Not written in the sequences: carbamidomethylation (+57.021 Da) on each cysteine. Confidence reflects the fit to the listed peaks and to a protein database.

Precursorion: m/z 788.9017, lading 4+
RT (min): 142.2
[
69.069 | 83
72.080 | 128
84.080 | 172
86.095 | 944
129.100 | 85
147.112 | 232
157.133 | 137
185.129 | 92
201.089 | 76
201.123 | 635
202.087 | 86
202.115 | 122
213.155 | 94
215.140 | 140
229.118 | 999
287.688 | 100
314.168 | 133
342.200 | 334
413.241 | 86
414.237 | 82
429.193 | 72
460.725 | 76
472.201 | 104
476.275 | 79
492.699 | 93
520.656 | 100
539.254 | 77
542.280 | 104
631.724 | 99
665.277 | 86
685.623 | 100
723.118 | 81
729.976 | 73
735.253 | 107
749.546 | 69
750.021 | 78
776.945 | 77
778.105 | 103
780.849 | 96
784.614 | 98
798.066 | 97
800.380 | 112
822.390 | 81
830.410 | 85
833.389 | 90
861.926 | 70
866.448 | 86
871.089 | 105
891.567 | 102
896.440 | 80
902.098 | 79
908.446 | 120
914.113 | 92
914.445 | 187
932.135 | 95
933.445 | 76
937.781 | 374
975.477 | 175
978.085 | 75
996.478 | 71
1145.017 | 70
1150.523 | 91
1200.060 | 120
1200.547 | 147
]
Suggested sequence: DLLAELVVDAVLAVKDDDSIDTDNVSIEK plus a calcium ion in place of two protons (+37.947 Da), site not determined 40%
Annotation: b2 = 229.12 | imm. L/I = 86.10 | a2 = 201.12 | y26^3 = 937.78 | b3 = 342.20 | y1 = 147.11 | y25^3+i = 914.45 | y27^3 = 975.48 | imm. K-NH3 = 84.08 | internal LA-CO = 157.13 | internal LAE = 314.17 | imm. V = 72.08 | y22^2 = 1200.06 | y22^3 = 800.38 | y24^3 = 871.09 | b5 = 542.28 | y25^3 = 914.11 | internal LA = 185.13 | y21^2 = 1150.52 | y23^3 = 833.39 | b4 = 413.24 | y4 = 476.28 | internal AE = 201.09

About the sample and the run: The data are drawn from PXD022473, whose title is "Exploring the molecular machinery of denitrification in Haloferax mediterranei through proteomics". Species of origin: Haloferax mediterranei ATCC 33500. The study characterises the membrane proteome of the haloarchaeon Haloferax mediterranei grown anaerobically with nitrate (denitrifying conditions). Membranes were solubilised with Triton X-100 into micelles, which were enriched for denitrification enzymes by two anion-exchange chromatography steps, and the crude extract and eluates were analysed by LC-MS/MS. Sample details: strain: R-4 (ATCC 33500); material: membrane fraction (detergent micelles); genotype: wild type; treatment: anaerobic with 50 mM nitrate (denitrifying); time: 6 days anaerobic incubation; medium: 20% salt water with 0.5% yeast extract; extract: Triton X-100 solubilised membrane proteins; method: reversed-phase peptide LC, positive ESI QTOF, Auto MS/MS. The peptides result from digestion with trypsin. Method used for fragmentation: CID.